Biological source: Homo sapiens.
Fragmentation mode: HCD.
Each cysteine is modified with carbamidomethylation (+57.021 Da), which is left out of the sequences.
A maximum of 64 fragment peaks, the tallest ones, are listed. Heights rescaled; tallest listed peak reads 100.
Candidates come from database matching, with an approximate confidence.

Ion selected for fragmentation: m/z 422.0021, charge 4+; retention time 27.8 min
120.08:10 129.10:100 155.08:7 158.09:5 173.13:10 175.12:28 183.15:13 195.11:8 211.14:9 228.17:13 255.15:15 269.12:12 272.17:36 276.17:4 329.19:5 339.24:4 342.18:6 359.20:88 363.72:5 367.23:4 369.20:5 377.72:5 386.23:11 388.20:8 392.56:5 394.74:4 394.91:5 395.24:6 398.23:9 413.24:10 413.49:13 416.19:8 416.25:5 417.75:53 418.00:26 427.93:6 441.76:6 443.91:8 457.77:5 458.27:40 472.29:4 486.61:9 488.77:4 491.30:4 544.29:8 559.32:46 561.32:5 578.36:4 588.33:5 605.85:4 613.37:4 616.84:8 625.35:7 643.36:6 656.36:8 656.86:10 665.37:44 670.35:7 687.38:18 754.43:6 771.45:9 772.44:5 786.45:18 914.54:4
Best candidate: KVKPGNFKVQTVSPR
How sure: 99%
Modified residues: none | Chemical formula: C76H129N23O20 | Precursor mass error: +0.5 ppm
Marked peaks:
120.08  imm. F
155.08  PG internal
158.09  y1-NH3
175.12  y1
211.14  b2-NH3
228.17  b2
255.15  y2-NH3
269.12  PGN internal
272.17  y2
276.17  FK internal
339.24  b3-NH3
342.18  y3-NH3
359.20  y3
377.72  b7-NH3++
386.23  b7++
392.56  y10+++
416.19  PGNF internal
417.75  prec-NH3++++
418.00  prec-NH3++++ 13C
441.76  b8-NH3++
443.91  y12+++
457.77  y8++
458.27  y4
486.61  y13+++
491.30  b9-NH3++
544.29  PGNFK internal
559.32  y5
588.33  y10++
605.85  b11-NH3++
616.84  y11++
643.36  PGNFKV internal
656.36  y12-H2O++
656.86  y12-NH3++
665.37  y12++
670.35  y6-NH3
687.38  y6
754.43  b7-NH3
771.45  b7
786.45  y7
914.54  y8